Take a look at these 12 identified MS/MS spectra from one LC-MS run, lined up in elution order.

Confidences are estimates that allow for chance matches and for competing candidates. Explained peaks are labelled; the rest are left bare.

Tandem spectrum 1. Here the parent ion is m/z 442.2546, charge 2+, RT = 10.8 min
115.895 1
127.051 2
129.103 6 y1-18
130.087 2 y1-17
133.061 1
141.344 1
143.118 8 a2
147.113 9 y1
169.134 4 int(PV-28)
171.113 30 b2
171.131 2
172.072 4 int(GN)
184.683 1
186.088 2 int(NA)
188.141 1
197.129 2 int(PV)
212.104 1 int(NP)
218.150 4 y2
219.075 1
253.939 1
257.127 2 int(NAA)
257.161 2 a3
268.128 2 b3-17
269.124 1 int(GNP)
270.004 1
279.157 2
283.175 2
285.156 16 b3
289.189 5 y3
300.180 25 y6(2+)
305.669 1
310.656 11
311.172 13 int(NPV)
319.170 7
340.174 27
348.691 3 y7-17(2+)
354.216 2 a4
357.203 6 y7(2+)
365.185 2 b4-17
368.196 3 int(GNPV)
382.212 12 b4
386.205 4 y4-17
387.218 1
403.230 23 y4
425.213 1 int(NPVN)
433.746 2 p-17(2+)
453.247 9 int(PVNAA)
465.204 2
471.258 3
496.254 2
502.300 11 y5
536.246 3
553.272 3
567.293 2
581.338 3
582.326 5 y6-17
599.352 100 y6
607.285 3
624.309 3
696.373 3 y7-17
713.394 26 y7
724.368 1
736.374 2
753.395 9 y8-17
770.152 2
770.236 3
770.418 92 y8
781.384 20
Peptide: IGNPVNAAK, very high
Chemical formula: C38H66N12O12
Theoretical neutral mass: 882.4923 Da
Error: +2.6 ppm
Share of listed intensity explained: 79%
Protein: Threonine synthase (thrC, Q6M0Y3)
Protein's organism: Methanococcus maripaludis
Precursor neutral mass: 882.495 Da

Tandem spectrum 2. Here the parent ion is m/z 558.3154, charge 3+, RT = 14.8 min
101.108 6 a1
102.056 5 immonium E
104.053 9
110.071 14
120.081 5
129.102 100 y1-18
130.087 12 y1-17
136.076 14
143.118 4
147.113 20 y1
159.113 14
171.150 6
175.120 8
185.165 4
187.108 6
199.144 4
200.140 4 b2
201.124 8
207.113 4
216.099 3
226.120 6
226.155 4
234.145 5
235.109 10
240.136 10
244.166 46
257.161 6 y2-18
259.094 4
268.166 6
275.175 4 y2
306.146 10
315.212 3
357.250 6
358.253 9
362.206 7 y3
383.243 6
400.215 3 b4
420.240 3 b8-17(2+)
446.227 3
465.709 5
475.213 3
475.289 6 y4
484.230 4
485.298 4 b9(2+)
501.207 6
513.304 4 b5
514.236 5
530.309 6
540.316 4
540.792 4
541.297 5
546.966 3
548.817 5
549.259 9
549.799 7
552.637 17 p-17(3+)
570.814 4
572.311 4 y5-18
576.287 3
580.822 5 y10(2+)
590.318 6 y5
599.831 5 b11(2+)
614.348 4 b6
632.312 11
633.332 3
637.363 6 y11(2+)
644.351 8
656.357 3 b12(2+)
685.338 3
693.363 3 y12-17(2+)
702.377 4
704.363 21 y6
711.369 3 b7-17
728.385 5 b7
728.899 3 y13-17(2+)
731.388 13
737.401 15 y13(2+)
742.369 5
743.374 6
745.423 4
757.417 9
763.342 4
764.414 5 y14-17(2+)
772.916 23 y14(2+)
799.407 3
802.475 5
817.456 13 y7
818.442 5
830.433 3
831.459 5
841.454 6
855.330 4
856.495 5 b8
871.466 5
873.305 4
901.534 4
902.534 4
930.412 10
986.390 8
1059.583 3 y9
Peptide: KAAELTNKINDLSQK, very high
Chemical formula: C71H125N21O25
Theoretical neutral mass: 1671.9155 Da
Error: +5.3 ppm
Share of listed intensity explained: 43%
Protein: Flagella accessory protein D (flaD, Q6LWN9)
Protein's organism: Methanococcus maripaludis
Precursor neutral mass: 1671.924 Da

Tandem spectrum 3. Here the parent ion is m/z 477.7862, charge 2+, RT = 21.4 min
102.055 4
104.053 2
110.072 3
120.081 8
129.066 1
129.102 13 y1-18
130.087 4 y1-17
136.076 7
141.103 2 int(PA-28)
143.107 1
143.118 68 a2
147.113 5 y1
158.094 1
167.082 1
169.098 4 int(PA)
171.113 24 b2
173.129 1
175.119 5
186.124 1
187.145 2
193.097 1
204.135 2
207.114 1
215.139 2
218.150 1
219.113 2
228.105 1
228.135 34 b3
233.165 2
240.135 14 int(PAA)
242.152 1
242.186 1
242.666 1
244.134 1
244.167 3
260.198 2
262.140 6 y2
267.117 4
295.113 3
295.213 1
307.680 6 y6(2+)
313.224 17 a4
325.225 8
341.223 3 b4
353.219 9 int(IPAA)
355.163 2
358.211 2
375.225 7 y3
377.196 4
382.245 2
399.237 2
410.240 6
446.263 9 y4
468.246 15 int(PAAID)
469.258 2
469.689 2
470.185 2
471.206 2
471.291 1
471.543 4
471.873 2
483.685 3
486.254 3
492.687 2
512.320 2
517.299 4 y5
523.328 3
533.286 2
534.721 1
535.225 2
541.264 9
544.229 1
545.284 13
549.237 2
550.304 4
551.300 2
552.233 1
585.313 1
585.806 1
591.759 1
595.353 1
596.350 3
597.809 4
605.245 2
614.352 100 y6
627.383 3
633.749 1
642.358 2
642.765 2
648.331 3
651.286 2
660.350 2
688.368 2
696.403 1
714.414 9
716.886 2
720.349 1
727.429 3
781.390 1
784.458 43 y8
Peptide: AVGIPAAIDK, very high
Chemical formula: C43H75N11O13
Theoretical neutral mass: 953.5546 Da
Error: +3.4 ppm
Share of listed intensity explained: 65%
Protein: Large ribosomal subunit protein uL10 (rpl10, Q6M0L1)
Protein's organism: Methanococcus maripaludis
Precursor neutral mass: 953.558 Da
Probably co-isolated: AGLSGVLNPK, charge 2, m/z 478.28; its peaks: b2 = 129.066, b3 = 242.152, y2 = 244.167, y3 = 358.211, y4 = 471.291, y6 = 627.383, y7 = 714.414

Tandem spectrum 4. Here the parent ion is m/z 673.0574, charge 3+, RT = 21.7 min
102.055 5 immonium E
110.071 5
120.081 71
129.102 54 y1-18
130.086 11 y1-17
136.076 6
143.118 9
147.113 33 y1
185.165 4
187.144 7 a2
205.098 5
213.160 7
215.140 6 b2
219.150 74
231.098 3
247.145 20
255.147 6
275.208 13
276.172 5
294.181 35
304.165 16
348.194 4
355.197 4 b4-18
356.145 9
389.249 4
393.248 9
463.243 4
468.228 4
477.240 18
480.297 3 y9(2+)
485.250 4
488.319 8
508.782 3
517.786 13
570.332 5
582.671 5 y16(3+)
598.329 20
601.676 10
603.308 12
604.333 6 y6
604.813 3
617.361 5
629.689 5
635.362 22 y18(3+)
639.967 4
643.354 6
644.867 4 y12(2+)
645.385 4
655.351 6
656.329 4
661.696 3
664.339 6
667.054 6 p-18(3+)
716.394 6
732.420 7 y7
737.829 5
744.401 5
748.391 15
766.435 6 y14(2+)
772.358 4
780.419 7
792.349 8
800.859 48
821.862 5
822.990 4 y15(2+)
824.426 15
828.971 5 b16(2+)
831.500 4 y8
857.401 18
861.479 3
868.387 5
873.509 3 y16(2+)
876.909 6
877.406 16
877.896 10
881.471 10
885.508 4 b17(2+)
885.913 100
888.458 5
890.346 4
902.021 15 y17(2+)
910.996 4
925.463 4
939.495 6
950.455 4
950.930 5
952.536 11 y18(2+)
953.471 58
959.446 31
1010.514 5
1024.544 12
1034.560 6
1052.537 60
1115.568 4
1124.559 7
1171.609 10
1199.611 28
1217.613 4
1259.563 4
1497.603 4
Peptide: ITGTLKDISEKVKGEGITK, high
Chemical formula: C88H157N23O30
Theoretical neutral mass: 2016.1467 Da
Error: +1.8 ppm
Share of listed intensity explained: 18%
Protein: Precorrin-4 C11-methyltransferase (cbiF, Q6LWP7)
Protein's organism: Methanococcus maripaludis
Precursor neutral mass: 2016.150 Da
Probably co-isolated: AREQLPEEVFK, charge 2, m/z 673.37; its peaks: y2 = 294.181, y3 = 393.248, b4 = 485.250, b5 = 598.329, y6 = 748.391, b7 = 824.426, y7 = 861.479, b8 = 953.471, b9 = 1052.537, b10 = 1199.611

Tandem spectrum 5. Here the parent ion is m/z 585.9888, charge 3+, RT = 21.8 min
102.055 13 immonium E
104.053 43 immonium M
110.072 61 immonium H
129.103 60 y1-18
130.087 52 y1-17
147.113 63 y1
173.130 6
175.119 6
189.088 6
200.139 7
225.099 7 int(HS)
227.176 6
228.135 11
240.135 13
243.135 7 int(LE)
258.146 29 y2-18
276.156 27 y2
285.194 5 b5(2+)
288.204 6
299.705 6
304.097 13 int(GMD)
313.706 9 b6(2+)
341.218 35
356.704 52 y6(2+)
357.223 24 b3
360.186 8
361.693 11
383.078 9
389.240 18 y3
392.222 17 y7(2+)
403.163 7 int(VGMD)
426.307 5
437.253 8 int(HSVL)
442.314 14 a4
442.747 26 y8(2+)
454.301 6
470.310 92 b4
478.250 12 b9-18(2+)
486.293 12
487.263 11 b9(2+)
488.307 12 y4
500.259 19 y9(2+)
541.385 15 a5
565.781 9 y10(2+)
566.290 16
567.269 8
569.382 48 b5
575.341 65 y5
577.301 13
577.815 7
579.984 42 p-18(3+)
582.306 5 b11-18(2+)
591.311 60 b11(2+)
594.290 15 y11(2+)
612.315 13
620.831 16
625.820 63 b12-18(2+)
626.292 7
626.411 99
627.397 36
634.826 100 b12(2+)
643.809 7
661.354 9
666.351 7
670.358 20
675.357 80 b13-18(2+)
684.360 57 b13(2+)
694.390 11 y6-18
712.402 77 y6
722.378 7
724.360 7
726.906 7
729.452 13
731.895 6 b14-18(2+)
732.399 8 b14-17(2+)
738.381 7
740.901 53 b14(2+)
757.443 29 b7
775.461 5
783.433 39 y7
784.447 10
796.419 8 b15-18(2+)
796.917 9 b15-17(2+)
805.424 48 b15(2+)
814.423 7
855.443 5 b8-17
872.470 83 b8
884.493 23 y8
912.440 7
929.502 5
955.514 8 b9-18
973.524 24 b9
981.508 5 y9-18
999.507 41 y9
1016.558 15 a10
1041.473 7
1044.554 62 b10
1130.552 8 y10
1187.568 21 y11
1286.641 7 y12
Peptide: RTVIVGMDTAHSVLEK, very high
Chemical formula: C75H130N22O24S
Theoretical neutral mass: 1754.9349 Da
Error: +5.5 ppm
Share of listed intensity explained: 79%
Protein: Methyl-coenzyme M reductase subunit alpha (mcrA, Q6LWZ5)
Protein's organism: Methanococcus maripaludis
Precursor neutral mass: 1754.945 Da

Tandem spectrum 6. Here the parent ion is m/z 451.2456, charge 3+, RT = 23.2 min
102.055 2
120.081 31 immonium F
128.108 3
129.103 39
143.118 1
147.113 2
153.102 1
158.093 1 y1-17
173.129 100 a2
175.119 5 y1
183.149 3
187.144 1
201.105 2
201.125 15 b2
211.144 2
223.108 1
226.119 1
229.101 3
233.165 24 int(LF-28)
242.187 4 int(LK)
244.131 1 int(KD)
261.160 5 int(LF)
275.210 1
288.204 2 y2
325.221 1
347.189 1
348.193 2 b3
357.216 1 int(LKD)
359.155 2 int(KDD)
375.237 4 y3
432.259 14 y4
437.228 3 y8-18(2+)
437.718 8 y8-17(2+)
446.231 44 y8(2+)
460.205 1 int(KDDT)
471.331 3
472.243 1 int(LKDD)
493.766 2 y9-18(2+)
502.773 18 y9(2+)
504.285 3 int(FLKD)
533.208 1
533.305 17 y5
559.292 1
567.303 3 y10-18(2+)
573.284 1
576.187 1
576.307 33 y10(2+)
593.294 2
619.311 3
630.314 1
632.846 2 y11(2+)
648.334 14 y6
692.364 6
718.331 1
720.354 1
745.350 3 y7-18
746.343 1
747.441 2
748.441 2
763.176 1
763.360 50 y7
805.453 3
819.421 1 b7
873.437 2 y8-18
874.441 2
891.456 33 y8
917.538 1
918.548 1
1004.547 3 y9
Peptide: SLFLKDDTGSIR, very high
Chemical formula: C59H98N16O20
Theoretical neutral mass: 1350.7143 Da
Error: +0.5 ppm
Share of listed intensity explained: 82%
Protein: Replication protein A (rpa, Q6LYF9)
Protein's organism: Methanococcus maripaludis
Precursor neutral mass: 1350.715 Da

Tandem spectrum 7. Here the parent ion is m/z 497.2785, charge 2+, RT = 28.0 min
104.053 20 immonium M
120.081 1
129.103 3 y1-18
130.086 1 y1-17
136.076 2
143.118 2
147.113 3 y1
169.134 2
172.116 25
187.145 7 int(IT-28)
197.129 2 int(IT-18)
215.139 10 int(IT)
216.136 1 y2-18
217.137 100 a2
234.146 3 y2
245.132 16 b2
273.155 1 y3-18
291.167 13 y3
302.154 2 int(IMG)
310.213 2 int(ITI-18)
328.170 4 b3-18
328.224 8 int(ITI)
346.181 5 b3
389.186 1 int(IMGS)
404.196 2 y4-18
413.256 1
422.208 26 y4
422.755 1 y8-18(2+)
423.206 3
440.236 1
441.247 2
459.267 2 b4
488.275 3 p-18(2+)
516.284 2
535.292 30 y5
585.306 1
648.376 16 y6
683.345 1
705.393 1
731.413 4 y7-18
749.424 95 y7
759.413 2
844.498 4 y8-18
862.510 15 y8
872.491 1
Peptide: MITIIMGSK, very high
Chemical formula: C43H80N10O12S2
Theoretical neutral mass: 992.5399 Da
Error: +2.6 ppm
Share of listed intensity explained: 90%
Protein: N5-carboxyaminoimidazole ribonucleotide mutase (purE, Q6M0I8)
Protein's organism: Methanococcus maripaludis
Precursor neutral mass: 992.542 Da

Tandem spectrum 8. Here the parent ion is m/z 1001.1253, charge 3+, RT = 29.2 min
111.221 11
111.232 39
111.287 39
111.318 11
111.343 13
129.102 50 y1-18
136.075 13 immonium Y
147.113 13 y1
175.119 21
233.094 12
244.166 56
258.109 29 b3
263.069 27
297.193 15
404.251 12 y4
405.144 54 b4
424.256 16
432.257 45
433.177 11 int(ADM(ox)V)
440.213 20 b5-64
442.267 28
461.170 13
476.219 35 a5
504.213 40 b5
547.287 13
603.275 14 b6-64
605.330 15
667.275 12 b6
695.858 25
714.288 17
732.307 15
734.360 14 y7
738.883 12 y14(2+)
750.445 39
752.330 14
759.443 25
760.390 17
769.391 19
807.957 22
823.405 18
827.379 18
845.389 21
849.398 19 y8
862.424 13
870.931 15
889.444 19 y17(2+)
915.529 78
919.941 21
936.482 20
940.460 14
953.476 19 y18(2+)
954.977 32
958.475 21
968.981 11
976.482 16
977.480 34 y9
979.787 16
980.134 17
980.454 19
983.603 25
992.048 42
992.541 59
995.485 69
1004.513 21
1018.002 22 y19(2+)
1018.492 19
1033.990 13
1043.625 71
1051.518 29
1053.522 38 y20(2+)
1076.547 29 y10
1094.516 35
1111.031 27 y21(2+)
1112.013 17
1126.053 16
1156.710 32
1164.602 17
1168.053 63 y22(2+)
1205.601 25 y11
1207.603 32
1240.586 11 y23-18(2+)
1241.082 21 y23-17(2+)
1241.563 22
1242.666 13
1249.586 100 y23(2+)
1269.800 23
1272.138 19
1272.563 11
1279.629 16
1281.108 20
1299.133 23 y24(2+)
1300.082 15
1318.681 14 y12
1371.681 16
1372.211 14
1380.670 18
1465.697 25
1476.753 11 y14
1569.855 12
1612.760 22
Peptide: AADM(ox)VYNDAEQSVDSAIEVKDNSETGVK, very high
Chemical formula: C123H197N33O52S
Theoretical neutral mass: 3000.3506 Da
Error: +1.2 ppm
Share of listed intensity explained: 33%
Protein: Methyl-accepting chemotaxis protein (MMP0413, Q6M058)
Protein's organism: Methanococcus maripaludis
Precursor neutral mass: 3000.354 Da
Probably co-isolated: EMAEKYKDVPAKFGEDIDLSMYPTPK, charge 3, m/z 1001.49; its peaks: y2 = 244.166, y4 = 442.267, b4 = 461.170, y5 = 605.330, b6 = 752.330, y7 = 823.405, y8 = 936.482, y9 = 1051.518, b9 = 1094.516, y10 = 1164.602, y11 = 1279.629, y13 = 1465.697, y14 = 1612.760

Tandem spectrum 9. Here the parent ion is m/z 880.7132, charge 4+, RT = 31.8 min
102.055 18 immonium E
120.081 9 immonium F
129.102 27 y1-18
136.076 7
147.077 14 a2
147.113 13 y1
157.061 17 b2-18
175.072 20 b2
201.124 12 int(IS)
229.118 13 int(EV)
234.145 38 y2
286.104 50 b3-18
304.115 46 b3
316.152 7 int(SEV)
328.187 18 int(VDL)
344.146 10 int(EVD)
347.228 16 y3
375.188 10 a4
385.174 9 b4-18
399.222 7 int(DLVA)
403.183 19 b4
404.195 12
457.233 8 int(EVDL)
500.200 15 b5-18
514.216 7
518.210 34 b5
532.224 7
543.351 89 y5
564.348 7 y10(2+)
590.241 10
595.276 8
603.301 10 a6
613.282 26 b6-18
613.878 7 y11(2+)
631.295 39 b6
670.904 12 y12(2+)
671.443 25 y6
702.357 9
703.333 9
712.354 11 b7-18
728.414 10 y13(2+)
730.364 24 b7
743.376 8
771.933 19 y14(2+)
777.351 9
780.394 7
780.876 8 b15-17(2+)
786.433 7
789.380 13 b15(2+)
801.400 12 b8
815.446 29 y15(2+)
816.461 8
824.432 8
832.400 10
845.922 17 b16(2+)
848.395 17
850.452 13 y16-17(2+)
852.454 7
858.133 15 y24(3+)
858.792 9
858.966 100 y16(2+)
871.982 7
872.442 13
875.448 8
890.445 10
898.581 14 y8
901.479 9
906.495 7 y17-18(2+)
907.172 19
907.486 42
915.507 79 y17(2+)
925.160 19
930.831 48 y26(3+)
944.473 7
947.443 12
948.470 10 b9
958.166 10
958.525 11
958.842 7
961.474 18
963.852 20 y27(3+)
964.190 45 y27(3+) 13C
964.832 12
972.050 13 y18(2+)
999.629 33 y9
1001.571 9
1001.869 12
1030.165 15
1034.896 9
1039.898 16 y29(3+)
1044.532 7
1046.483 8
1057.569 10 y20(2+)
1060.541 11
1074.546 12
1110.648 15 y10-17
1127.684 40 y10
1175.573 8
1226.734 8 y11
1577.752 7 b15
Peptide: SSEVDLVAFTDKNGNIISSSDNVQTNLKPVISK, very high
Chemical formula: C151H251N41O55
Theoretical neutral mass: 3518.8104 Da
Error: +3.8 ppm
Share of listed intensity explained: 74%
Protein: Methyl-accepting chemotaxis protein (MMP0487, Q6LZY6)
Protein's organism: Methanococcus maripaludis
Precursor neutral mass: 3518.824 Da

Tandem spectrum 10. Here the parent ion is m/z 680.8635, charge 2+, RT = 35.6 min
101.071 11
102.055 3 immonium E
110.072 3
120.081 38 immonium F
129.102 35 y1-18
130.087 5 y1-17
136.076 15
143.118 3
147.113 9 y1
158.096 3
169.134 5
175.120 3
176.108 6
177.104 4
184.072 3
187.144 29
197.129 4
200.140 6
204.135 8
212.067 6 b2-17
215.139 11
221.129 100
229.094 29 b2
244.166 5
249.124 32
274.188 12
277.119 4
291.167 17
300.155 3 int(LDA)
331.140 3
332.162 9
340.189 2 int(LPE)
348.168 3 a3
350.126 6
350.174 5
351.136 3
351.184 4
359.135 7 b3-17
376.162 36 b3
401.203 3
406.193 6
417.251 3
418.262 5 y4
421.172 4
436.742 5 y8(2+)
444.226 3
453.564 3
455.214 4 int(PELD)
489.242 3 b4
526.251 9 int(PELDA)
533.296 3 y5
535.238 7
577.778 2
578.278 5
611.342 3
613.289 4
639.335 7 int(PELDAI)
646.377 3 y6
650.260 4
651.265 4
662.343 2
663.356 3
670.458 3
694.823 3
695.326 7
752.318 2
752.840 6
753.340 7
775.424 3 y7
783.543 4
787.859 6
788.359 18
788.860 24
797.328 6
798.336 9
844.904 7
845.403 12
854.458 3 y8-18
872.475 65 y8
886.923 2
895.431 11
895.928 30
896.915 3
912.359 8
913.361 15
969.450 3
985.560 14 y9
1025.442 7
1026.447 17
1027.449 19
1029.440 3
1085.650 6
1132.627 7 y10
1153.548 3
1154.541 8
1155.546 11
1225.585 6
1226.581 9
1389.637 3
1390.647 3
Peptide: NNFLPELDAISK, very high
Chemical formula: C61H97N15O20
Theoretical neutral mass: 1359.7034 Da
Error: +6.6 ppm
Share of listed intensity explained: 32%
Protein: LL-diaminopimelate aminotransferase (dapL, Q6LX26)
Protein's organism: Methanococcus maripaludis
Precursor neutral mass: 1359.712 Da
Probably co-isolated: TFTIADYAKLDFDEDSGK, charge 3, m/z 679.32; its peaks: y2 = 204.135, b2 = 249.124, y3 = 291.167, b3 = 350.174, y4 = 406.193, y5 = 535.238, y6 = 650.260, y7 = 797.328, y8 = 912.359, y9 = 1025.442

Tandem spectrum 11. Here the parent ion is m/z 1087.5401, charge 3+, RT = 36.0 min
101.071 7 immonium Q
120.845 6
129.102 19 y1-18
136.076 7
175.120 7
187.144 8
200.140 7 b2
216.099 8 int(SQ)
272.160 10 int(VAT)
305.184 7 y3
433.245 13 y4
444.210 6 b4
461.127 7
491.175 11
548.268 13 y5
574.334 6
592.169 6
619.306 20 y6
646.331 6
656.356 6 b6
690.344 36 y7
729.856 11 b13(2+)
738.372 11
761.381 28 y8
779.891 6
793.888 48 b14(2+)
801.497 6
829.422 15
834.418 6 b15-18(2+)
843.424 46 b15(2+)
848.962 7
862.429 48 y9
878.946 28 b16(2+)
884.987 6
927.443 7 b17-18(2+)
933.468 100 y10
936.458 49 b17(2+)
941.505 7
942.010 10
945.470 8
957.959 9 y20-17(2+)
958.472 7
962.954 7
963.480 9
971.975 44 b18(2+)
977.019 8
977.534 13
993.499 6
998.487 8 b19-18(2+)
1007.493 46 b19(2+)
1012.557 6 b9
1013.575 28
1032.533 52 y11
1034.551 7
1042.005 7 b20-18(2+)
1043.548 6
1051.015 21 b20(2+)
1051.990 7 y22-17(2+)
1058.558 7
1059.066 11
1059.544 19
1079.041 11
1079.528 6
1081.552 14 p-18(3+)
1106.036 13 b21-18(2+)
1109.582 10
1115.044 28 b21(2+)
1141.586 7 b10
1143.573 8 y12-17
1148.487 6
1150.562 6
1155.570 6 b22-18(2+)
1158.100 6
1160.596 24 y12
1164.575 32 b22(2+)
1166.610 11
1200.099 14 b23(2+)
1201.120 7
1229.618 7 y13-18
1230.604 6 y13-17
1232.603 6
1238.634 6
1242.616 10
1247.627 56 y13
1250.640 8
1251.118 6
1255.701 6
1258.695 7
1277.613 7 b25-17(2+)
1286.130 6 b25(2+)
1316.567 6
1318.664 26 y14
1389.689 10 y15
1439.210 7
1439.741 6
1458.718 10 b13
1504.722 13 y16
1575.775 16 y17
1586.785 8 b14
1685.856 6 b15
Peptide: AKEDLVRAEETSEQVADAASQVATAAADQSAK, very high
Chemical formula: C133H222N40O55
Theoretical neutral mass: 3259.5804 Da
Error: +5.5 ppm
Share of listed intensity explained: 72%
Protein: Methyl-accepting chemotaxis protein (MCP) (MMP0929, Q6LYQ9)
Protein's organism: Methanococcus maripaludis
Precursor neutral mass: 3259.598 Da

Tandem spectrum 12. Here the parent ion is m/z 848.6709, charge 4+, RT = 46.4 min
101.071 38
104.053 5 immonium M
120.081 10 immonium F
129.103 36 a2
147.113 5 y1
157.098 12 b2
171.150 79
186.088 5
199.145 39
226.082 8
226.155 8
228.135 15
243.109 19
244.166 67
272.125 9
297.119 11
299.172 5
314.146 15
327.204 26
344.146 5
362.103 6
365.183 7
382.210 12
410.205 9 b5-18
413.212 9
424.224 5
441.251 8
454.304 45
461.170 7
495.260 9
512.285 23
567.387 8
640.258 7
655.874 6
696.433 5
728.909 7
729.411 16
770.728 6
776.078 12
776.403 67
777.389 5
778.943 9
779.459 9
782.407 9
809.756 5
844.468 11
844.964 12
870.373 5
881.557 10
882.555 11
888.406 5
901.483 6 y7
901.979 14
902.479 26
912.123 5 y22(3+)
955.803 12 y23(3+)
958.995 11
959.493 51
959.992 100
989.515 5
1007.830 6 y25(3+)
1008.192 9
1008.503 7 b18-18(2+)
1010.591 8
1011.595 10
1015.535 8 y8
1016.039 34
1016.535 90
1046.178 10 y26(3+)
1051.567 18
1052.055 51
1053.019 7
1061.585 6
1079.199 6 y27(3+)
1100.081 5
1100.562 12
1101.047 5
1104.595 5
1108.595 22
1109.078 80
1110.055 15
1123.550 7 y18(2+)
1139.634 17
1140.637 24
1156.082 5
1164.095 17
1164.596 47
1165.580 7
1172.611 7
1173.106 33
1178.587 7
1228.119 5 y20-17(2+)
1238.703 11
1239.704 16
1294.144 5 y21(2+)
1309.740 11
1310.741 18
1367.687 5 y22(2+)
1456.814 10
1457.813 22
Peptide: GVVDGVMFDLLATREWDEITENYGDKKYK, high
Chemical formula: C152H231N37O49S
Theoretical neutral mass: 3390.6442 Da
Error: +3.0 ppm
Share of listed intensity explained: 9%
Protein: DNA polymerase, beta-like region (MMP1230, Q6LXW6)
Protein's organism: Methanococcus maripaludis
Precursor neutral mass: 3390.654 Da
Probably co-isolated: VVQNAIDDMVFAVEEGKEIPLPK, charge 3, m/z 847.78; its peaks: b2 = 199.145, y2 = 244.166, b3 = 327.204, b4 = 441.251, y4 = 454.304, b5 = 512.285, y5 = 567.387, y6 = 696.433, y8 = 881.557, y9 = 1010.591, y10 = 1139.634, y11 = 1238.703, y12 = 1309.740, y13 = 1456.814

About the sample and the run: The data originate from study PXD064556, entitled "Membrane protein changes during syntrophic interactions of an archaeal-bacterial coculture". Organisms in this study: Nitratidesulfovibrio vulgaris str. Hildenborough and Methanococcus maripaludis S2. Recorded for this sample: treatment: monoculture; material: whole cells; medium: CCMA medium, anaerobic, 37 °C; time: stationary phase. Digested with trypsin. The instrument in this experiment was Orbitrap Exploris 480; ions were fragmented by HCD.